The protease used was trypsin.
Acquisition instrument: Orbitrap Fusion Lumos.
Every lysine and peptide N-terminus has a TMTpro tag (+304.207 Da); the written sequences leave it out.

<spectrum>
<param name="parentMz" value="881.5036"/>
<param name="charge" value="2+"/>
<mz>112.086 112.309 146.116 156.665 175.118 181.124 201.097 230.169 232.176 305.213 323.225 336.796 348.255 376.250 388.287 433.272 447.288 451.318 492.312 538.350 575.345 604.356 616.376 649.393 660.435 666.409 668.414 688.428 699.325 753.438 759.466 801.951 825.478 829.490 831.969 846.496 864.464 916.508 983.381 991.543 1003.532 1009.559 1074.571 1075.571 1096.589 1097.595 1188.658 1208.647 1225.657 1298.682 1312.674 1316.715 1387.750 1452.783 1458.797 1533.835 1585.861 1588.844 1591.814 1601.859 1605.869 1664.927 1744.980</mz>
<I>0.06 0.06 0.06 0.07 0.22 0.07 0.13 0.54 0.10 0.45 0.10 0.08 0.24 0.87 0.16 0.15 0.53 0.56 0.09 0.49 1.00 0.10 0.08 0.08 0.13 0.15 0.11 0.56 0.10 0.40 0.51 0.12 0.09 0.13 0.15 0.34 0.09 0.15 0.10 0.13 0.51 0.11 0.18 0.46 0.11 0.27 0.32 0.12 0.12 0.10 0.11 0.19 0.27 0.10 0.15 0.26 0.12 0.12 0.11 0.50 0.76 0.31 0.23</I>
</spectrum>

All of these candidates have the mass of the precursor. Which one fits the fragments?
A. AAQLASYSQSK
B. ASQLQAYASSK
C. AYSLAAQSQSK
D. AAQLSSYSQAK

Choice A, AAQLASYSQSK. Count the b and y ions that match: 15 for A, 3 for B, 7 for C and 6 for D.

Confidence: confident
Fragment matches:
305.213,whole tag
348.255,a1
376.250,b1
447.288,b2
451.318,y1
538.350,y2
575.345,b3
660.435,a4
666.409,y3
688.428,b4
753.438,y4
759.466,b5
846.496,b6
916.508,y5
991.543,b7-18
1003.532,y6
1009.559,b7
1074.571,y7
1096.589,b8
1298.682,y9-17